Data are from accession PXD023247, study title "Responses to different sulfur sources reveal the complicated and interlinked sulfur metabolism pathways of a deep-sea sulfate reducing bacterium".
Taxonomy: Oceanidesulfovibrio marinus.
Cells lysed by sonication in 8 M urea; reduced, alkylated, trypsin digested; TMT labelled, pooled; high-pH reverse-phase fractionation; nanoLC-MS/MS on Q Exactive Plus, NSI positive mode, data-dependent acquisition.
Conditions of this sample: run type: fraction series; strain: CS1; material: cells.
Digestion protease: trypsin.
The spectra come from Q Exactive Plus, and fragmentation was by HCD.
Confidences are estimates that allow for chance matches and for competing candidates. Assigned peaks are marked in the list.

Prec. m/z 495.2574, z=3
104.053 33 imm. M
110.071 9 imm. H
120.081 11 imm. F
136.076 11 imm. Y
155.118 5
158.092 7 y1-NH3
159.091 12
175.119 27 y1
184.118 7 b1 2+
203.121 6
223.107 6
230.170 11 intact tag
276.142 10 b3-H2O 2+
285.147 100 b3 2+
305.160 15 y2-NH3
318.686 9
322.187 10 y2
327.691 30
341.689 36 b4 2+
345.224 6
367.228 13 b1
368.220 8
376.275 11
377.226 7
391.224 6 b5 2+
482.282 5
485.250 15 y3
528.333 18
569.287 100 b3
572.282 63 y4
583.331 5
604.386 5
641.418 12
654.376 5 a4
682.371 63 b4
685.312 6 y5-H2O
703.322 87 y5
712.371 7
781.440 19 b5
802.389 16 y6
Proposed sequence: (tmt)-HSDLVMSYFR 99%
Modified residues: a TMT 6/10/11-plex tag on the N-terminus; Error: +0.8 ppm